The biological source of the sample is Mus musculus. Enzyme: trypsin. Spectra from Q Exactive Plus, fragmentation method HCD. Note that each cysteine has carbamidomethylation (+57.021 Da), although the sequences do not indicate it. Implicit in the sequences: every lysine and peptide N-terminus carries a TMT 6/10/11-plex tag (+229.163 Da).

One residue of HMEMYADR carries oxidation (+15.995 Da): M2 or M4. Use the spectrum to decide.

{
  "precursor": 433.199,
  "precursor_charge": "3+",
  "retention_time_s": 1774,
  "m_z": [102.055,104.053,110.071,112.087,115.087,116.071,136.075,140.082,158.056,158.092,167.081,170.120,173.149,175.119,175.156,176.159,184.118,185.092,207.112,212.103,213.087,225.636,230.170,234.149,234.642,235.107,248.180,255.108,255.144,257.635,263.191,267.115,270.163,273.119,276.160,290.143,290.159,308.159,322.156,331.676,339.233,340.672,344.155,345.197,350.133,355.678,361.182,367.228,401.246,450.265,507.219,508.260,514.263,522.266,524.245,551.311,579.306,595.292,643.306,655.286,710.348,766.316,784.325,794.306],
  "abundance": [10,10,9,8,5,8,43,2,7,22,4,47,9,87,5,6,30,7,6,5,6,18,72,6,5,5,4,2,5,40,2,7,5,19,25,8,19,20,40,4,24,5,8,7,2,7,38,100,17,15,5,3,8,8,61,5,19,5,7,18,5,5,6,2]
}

Looking at b2 2+ at 257.635, b3 2+ at 322.156 and y5 at 655.286, the match is with M2, not with M4. The modified residue is M2: HM[+15.9949]EMYADR.

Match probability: 0.99
Matched peaks: {"102.055": "Imm-E", "104.053": "Imm-M", "110.071": "Imm-H", "112.087": "Imm-R-NH3", "136.075": "Imm-Y", "158.092": "y1-NH3", "175.119": "y1", "184.118": "b1 2+", "207.112": "int(YA-CO)", "230.170": "tag ion", "235.107": "int(YA)", "257.635": "b2 2+", "273.119": "y2-NH3", "290.143": "y2", "322.156": "b3 2+", "339.233": "a1", "344.155": "y3-NH3", "350.133": "int(YAD)", "361.182": "y3", "367.228": "b1", "450.265": "b2-CH4SO", "507.219": "y4-NH3", "514.263": "b2", "524.245": "y4", "579.306": "b3-CH4SO", "643.306": "b3", "655.286": "y5", "710.348": "b4-CH4SO", "766.316": "y6-H2O", "784.325": "y6"}